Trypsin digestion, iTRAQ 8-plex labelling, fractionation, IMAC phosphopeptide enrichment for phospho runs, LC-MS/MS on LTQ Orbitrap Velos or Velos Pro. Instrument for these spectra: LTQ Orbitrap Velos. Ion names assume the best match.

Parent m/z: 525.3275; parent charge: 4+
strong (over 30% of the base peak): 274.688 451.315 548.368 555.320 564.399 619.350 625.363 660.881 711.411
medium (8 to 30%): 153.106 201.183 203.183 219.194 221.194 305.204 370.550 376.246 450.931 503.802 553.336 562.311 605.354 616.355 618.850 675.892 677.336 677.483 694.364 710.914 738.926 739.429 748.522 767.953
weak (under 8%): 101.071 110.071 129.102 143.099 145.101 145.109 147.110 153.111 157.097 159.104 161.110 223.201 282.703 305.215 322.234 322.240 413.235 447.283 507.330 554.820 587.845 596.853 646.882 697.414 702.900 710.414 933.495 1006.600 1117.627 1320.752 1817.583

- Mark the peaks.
  - 451.32: y1
- 564.40: y2
- 282.70: y2++
- 677.48: y3
- 748.52: y4
- 376.25: b1
- 447.28: b2
- 562.31: b3
- 677.34: b4
- 555.32: b5++
- 619.35: b6++
- 675.89: b7++
- 711.41: b8++
- 767.95: b9++
- 702.90: b8-NH3++
- 101.07: imm. Q
- 305.22: tag ion

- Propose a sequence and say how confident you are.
  (itraq8)-AADDK(itraq8)QLAILK(itraq8)
Match probability: 0.99
Not ruled out: none

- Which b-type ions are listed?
  b1, b2, b3, b4, b5, b6, b7, b8 and b9.